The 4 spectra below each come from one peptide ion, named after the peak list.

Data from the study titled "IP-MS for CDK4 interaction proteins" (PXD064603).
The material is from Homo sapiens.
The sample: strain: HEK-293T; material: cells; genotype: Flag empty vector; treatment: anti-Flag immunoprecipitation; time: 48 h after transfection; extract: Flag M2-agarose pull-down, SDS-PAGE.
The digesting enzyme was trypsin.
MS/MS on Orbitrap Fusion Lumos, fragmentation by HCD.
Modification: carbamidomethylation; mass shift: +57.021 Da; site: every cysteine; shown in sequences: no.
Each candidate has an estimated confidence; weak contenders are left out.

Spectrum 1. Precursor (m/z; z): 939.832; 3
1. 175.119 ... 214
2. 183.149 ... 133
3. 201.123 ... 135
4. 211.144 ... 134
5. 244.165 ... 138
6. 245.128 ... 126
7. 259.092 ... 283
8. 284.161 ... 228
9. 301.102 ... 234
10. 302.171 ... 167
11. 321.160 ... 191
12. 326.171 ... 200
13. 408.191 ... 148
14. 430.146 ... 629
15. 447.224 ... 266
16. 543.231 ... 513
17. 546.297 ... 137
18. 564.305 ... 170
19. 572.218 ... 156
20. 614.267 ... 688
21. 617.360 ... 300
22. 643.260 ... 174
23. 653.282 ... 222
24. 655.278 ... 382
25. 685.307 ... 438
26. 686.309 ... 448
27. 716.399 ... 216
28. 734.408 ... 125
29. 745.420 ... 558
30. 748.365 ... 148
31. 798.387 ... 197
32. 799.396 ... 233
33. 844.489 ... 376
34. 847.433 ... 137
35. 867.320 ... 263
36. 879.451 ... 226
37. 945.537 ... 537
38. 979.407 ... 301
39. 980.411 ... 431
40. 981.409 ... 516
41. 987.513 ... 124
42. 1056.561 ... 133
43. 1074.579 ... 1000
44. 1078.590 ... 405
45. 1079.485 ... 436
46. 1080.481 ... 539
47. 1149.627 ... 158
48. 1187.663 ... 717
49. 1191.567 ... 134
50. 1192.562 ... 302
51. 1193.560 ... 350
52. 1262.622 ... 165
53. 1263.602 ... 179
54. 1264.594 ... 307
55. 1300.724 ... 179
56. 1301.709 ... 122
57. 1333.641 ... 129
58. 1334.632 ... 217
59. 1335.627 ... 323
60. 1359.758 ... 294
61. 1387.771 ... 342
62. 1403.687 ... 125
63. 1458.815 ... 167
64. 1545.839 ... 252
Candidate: SLTYVVAMPFYSASLIETVQSEIIR, 0.99
Share of listed intensity explained: 35% | Protein match: Mitochondrial outer membrane protein SLC25A46 (SLC25A46, Q96AG3)
Fragment annotation:
1. 175.119 ... 214 [y1]
2. 183.149 ... 133 [unassigned]
3. 201.123 ... 135 [b2]
4. 211.144 ... 134 [unassigned]
5. 244.165 ... 138 [unassigned]
6. 245.128 ... 126 [unassigned]
7. 259.092 ... 283 [unassigned]
8. 284.161 ... 228 [b3-18]
9. 301.102 ... 234 [unassigned]
10. 302.171 ... 167 [b3]
11. 321.160 ... 191 [unassigned]
12. 326.171 ... 200 [unassigned]
13. 408.191 ... 148 [int(PFY)]
14. 430.146 ... 629 [unassigned]
15. 447.224 ... 266 [b4-18]
16. 543.231 ... 513 [unassigned]
17. 546.297 ... 137 [b5-18]
18. 564.305 ... 170 [b5]
19. 572.218 ... 156 [unassigned]
20. 614.267 ... 688 [unassigned]
21. 617.360 ... 300 [y5]
22. 643.260 ... 174 [unassigned]
23. 653.282 ... 222 [unassigned]
24. 655.278 ... 382 [unassigned]
25. 685.307 ... 438 [unassigned]
26. 686.309 ... 448 [unassigned]
27. 716.399 ... 216 [b7-18]
28. 734.408 ... 125 [b7]
29. 745.420 ... 558 [y6]
30. 748.365 ... 148 [unassigned]
31. 798.387 ... 197 [unassigned]
32. 799.396 ... 233 [unassigned]
33. 844.489 ... 376 [y7]
34. 847.433 ... 137 [b8-18]
35. 867.320 ... 263 [unassigned]
36. 879.451 ... 226 [unassigned]
37. 945.537 ... 537 [y8]
38. 979.407 ... 301 [unassigned]
39. 980.411 ... 431 [unassigned]
40. 981.409 ... 516 [unassigned]
41. 987.513 ... 124 [unassigned]
42. 1056.561 ... 133 [y9-18]
43. 1074.579 ... 1000 [y9]
44. 1078.590 ... 405 [unassigned]
45. 1079.485 ... 436 [unassigned]
46. 1080.481 ... 539 [unassigned]
47. 1149.627 ... 158 [unassigned]
48. 1187.663 ... 717 [y10]
49. 1191.567 ... 134 [unassigned]
50. 1192.562 ... 302 [unassigned]
51. 1193.560 ... 350 [unassigned]
52. 1262.622 ... 165 [unassigned]
53. 1263.602 ... 179 [unassigned]
54. 1264.594 ... 307 [unassigned]
55. 1300.724 ... 179 [unassigned]
56. 1301.709 ... 122 [unassigned]
57. 1333.641 ... 129 [unassigned]
58. 1334.632 ... 217 [unassigned]
59. 1335.627 ... 323 [unassigned]
60. 1359.758 ... 294 [unassigned]
61. 1387.771 ... 342 [y12]
62. 1403.687 ... 125 [unassigned]
63. 1458.815 ... 167 [y13]
64. 1545.839 ... 252 [y14]

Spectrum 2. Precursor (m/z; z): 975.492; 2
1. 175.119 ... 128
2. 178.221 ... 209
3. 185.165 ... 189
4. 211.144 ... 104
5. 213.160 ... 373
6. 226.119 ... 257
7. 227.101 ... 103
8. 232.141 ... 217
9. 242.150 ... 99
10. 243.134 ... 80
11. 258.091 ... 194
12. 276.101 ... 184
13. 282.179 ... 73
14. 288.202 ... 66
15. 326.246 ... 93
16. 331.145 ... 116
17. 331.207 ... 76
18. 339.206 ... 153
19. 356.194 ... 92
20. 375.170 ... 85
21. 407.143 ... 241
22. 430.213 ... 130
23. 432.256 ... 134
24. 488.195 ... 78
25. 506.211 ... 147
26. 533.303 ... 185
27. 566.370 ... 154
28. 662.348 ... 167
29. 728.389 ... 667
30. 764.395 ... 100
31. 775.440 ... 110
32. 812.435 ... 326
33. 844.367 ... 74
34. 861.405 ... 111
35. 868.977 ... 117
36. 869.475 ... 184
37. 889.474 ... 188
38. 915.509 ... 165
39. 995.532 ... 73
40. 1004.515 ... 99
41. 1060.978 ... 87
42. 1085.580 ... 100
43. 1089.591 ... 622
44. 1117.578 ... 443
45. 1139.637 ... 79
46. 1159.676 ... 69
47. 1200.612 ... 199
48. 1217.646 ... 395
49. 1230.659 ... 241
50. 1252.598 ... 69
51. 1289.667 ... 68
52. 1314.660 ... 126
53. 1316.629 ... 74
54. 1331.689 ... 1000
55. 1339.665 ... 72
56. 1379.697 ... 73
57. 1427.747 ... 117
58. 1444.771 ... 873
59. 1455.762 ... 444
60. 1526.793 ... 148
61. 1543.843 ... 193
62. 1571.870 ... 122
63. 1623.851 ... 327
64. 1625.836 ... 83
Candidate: GSMMVLNQLSNLETTVGR, 0.99
Share of listed intensity explained: 50% | Protein match: VWFA and cache domain-containing protein 1 (CACHD1, Q5VU97)
Fragment annotation:
1. 175.119 ... 128 [y1]
2. 178.221 ... 209 [unassigned]
3. 185.165 ... 189 [int(VL-28)]
4. 211.144 ... 104 [unassigned]
5. 213.160 ... 373 [int(VL)]
6. 226.119 ... 257 [unassigned]
7. 227.101 ... 103 [unassigned]
8. 232.141 ... 217 [y2]
9. 242.150 ... 99 [int(QL)]
10. 243.134 ... 80 [int(LE)]
11. 258.091 ... 194 [b3-18]
12. 276.101 ... 184 [b3]
13. 282.179 ... 73 [unassigned]
14. 288.202 ... 66 [unassigned]
15. 326.246 ... 93 [unassigned]
16. 331.145 ... 116 [unassigned]
17. 331.207 ... 76 [y3]
18. 339.206 ... 153 [unassigned]
19. 356.194 ... 92 [int(LNQ)]
20. 375.170 ... 85 [unassigned]
21. 407.143 ... 241 [b4]
22. 430.213 ... 130 [unassigned]
23. 432.256 ... 134 [y4]
24. 488.195 ... 78 [b5-18]
25. 506.211 ... 147 [b5]
26. 533.303 ... 185 [y5]
27. 566.370 ... 154 [unassigned]
28. 662.348 ... 167 [y6]
29. 728.389 ... 667 [unassigned]
30. 764.395 ... 100 [unassigned]
31. 775.440 ... 110 [unassigned]
32. 812.435 ... 326 [unassigned]
33. 844.367 ... 74 [b8-17]
34. 861.405 ... 111 [unassigned]
35. 868.977 ... 117 [unassigned]
36. 869.475 ... 184 [unassigned]
37. 889.474 ... 188 [y8]
38. 915.509 ... 165 [unassigned]
39. 995.532 ... 73 [unassigned]
40. 1004.515 ... 99 [unassigned]
41. 1060.978 ... 87 [unassigned]
42. 1085.580 ... 100 [unassigned]
43. 1089.591 ... 622 [y10]
44. 1117.578 ... 443 [unassigned]
45. 1139.637 ... 79 [unassigned]
46. 1159.676 ... 69 [unassigned]
47. 1200.612 ... 199 [unassigned]
48. 1217.646 ... 395 [y11]
49. 1230.659 ... 241 [unassigned]
50. 1252.598 ... 69 [unassigned]
51. 1289.667 ... 68 [unassigned]
52. 1314.660 ... 126 [y12-17]
53. 1316.629 ... 74 [unassigned]
54. 1331.689 ... 1000 [y12]
55. 1339.665 ... 72 [unassigned]
56. 1379.697 ... 73 [unassigned]
57. 1427.747 ... 117 [y13-17]
58. 1444.771 ... 873 [y13]
59. 1455.762 ... 444 [unassigned]
60. 1526.793 ... 148 [unassigned]
61. 1543.843 ... 193 [y14]
62. 1571.870 ... 122 [unassigned]
63. 1623.851 ... 327 [unassigned]
64. 1625.836 ... 83 [unassigned]

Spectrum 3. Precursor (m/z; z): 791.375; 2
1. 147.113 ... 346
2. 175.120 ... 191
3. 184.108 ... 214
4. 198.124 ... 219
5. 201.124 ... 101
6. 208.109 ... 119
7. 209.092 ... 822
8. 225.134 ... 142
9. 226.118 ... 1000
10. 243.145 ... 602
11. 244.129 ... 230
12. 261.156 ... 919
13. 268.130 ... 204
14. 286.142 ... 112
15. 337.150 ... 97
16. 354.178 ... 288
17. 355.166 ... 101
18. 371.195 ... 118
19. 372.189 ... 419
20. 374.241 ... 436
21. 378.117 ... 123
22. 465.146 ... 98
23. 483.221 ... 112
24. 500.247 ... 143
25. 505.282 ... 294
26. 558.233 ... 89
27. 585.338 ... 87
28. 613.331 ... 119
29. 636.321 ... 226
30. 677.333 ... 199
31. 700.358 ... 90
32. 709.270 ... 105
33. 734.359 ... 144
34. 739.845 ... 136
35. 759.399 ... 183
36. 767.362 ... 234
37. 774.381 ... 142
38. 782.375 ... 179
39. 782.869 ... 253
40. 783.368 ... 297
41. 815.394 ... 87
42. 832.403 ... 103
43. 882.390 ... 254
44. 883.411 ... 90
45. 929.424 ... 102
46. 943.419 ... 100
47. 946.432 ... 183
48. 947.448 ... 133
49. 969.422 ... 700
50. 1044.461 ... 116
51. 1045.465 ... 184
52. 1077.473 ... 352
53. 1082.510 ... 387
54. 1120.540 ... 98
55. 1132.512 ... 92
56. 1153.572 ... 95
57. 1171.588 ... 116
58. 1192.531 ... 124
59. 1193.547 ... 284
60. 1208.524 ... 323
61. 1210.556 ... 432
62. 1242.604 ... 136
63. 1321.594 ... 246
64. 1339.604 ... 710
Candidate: NKEQLSDMMMINK, 0.99
Share of listed intensity explained: 72% | Protein match: Ras GTPase-activating-like protein IQGAP1 (IQGAP1, P46940)
Fragment annotation:
1. 147.113 ... 346 [y1]
2. 175.120 ... 191 [unassigned]
3. 184.108 ... 214 [unassigned]
4. 198.124 ... 219 [unassigned]
5. 201.124 ... 101 [int(LS)]
6. 208.109 ... 119 [unassigned]
7. 209.092 ... 822 [unassigned]
8. 225.134 ... 142 [b2-18]
9. 226.118 ... 1000 [b2-17]
10. 243.145 ... 602 [b2]
11. 244.129 ... 230 [y2-17]
12. 261.156 ... 919 [y2]
13. 268.130 ... 204 [unassigned]
14. 286.142 ... 112 [unassigned]
15. 337.150 ... 97 [unassigned]
16. 354.178 ... 288 [b3-18]
17. 355.166 ... 101 [b3-17]
18. 371.195 ... 118 [int(EQL)]
19. 372.189 ... 419 [b3]
20. 374.241 ... 436 [y3]
21. 378.117 ... 123 [int(DMM)]
22. 465.146 ... 98 [int(SDMM)]
23. 483.221 ... 112 [b4-17]
24. 500.247 ... 143 [b4]
25. 505.282 ... 294 [y4]
26. 558.233 ... 89 [unassigned]
27. 585.338 ... 87 [a5]
28. 613.331 ... 119 [b5]
29. 636.321 ... 226 [y5]
30. 677.333 ... 199 [unassigned]
31. 700.358 ... 90 [b6]
32. 709.270 ... 105 [unassigned]
33. 734.359 ... 144 [y12^2]
34. 739.845 ... 136 [unassigned]
35. 759.399 ... 183 [unassigned]
36. 767.362 ... 234 [y6]
37. 774.381 ... 142 [unassigned]
38. 782.375 ... 179 [prec-18^2]
39. 782.869 ... 253 [prec-17^2]
40. 783.368 ... 297 [prec-17^2 13C]
41. 815.394 ... 87 [b7]
42. 832.403 ... 103 [unassigned]
43. 882.390 ... 254 [y7]
44. 883.411 ... 90 [unassigned]
45. 929.424 ... 102 [unassigned]
46. 943.419 ... 100 [unassigned]
47. 946.432 ... 183 [b8]
48. 947.448 ... 133 [unassigned]
49. 969.422 ... 700 [y8]
50. 1044.461 ... 116 [unassigned]
51. 1045.465 ... 184 [unassigned]
52. 1077.473 ... 352 [b9]
53. 1082.510 ... 387 [y9]
54. 1120.540 ... 98 [unassigned]
55. 1132.512 ... 92 [unassigned]
56. 1153.572 ... 95 [unassigned]
57. 1171.588 ... 116 [unassigned]
58. 1192.531 ... 124 [unassigned]
59. 1193.547 ... 284 [y10-17]
60. 1208.524 ... 323 [b10]
61. 1210.556 ... 432 [y10]
62. 1242.604 ... 136 [unassigned]
63. 1321.594 ... 246 [b11]
64. 1339.604 ... 710 [y11]

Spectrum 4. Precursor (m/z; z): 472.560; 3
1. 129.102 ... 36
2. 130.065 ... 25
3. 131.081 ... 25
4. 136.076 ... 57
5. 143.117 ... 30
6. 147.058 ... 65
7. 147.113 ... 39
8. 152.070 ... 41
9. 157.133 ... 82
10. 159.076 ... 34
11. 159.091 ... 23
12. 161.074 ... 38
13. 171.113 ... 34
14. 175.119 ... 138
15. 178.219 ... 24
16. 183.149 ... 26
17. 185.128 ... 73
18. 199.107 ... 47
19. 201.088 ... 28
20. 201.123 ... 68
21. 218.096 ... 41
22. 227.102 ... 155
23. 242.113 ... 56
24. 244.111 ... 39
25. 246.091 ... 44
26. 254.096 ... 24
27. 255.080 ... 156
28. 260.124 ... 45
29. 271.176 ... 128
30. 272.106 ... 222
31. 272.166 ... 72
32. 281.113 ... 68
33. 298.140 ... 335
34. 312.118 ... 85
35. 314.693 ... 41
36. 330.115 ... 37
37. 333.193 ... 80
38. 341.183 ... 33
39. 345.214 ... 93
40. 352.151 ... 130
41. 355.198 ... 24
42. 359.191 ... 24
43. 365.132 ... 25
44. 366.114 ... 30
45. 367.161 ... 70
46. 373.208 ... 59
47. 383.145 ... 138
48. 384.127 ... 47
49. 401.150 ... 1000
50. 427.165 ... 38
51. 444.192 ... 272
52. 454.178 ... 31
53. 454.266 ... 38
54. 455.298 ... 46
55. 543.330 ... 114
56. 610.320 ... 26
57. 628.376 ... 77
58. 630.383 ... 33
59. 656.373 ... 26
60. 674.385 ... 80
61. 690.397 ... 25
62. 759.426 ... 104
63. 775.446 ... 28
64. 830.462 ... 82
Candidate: GMSAEYSFPIWK, 0.90
Share of listed intensity explained: 11% | Protein match: Sorting and assembly machinery component 50 homolog (SAMM50, Q9Y512)
Fragment annotation:
1. 129.102 ... 36 [y1-18]
2. 130.065 ... 25 [unassigned]
3. 131.081 ... 25 [unassigned]
4. 136.076 ... 57 [imm. Y]
5. 143.117 ... 30 [unassigned]
6. 147.058 ... 65 [unassigned]
7. 147.113 ... 39 [y1]
8. 152.070 ... 41 [unassigned]
9. 157.133 ... 82 [unassigned]
10. 159.076 ... 34 [unassigned]
11. 159.091 ... 23 [imm. W]
12. 161.074 ... 38 [a2]
13. 171.113 ... 34 [unassigned]
14. 175.119 ... 138 [unassigned]
15. 178.219 ... 24 [unassigned]
16. 183.149 ... 26 [unassigned]
17. 185.128 ... 73 [unassigned]
18. 199.107 ... 47 [unassigned]
19. 201.088 ... 28 [unassigned]
20. 201.123 ... 68 [unassigned]
21. 218.096 ... 41 [unassigned]
22. 227.102 ... 155 [unassigned]
23. 242.113 ... 56 [unassigned]
24. 244.111 ... 39 [unassigned]
25. 246.091 ... 44 [unassigned]
26. 254.096 ... 24 [unassigned]
27. 255.080 ... 156 [unassigned]
28. 260.124 ... 45 [unassigned]
29. 271.176 ... 128 [unassigned]
30. 272.106 ... 222 [unassigned]
31. 272.166 ... 72 [y4^2]
32. 281.113 ... 68 [unassigned]
33. 298.140 ... 335 [unassigned]
34. 312.118 ... 85 [unassigned]
35. 314.693 ... 41 [unassigned]
36. 330.115 ... 37 [unassigned]
37. 333.193 ... 80 [y2]
38. 341.183 ... 33 [unassigned]
39. 345.214 ... 93 [unassigned]
40. 352.151 ... 130 [unassigned]
41. 355.198 ... 24 [unassigned]
42. 359.191 ... 24 [unassigned]
43. 365.132 ... 25 [unassigned]
44. 366.114 ... 30 [unassigned]
45. 367.161 ... 70 [unassigned]
46. 373.208 ... 59 [unassigned]
47. 383.145 ... 138 [unassigned]
48. 384.127 ... 47 [unassigned]
49. 401.150 ... 1000 [unassigned]
50. 427.165 ... 38 [unassigned]
51. 444.192 ... 272 [unassigned]
52. 454.178 ... 31 [unassigned]
53. 454.266 ... 38 [unassigned]
54. 455.298 ... 46 [unassigned]
55. 543.330 ... 114 [y4]
56. 610.320 ... 26 [unassigned]
57. 628.376 ... 77 [unassigned]
58. 630.383 ... 33 [unassigned]
59. 656.373 ... 26 [unassigned]
60. 674.385 ... 80 [unassigned]
61. 690.397 ... 25 [y5]
62. 759.426 ... 104 [y6-18]
63. 775.446 ... 28 [unassigned]
64. 830.462 ... 82 [unassigned]